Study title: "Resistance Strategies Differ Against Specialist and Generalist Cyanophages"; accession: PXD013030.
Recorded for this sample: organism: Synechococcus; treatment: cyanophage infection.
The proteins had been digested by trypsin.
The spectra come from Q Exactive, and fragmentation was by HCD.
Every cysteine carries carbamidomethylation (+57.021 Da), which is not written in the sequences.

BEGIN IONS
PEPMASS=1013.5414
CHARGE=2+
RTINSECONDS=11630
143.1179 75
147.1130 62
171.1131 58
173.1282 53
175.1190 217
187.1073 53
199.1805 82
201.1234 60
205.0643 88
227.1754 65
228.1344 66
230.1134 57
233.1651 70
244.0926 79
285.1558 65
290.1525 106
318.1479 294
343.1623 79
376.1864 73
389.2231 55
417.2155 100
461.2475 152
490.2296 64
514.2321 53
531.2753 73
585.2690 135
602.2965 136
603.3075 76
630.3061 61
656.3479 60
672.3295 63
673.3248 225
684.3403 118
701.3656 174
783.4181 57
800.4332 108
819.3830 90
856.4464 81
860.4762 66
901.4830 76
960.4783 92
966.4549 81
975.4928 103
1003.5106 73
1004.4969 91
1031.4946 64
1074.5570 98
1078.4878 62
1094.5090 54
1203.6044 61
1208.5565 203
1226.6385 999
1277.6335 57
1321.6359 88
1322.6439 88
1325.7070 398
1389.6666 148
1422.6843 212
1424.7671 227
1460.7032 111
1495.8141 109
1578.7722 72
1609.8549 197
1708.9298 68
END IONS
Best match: M[Oxidation]GLVNAVVPLDQLEAEGVR
Certainty: 90%
Modified residues: oxidation on M1
Matched intensity: 52%
Cleavages seen: 8 of 18
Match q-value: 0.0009
Measured neutral mass: 2025.068 Da
Interpreted peaks:
175.1190	y1
1226.6385	y11
1325.7070	y12
1424.7671	y13
1495.8141	y14
1609.8549	y15
1708.9298	y16
205.0643	b2
318.1479	b3
417.2155	b4
602.2965	b6
701.3656	b7
800.4332	b8
514.2321	b5-17
585.2690	b6-17
684.3403	b7-17
290.1525	a3
389.2231	a4
143.1179	int(GL-28)
171.1131	int(GL)
244.0926	int(DQ)
285.1558	int(VNA)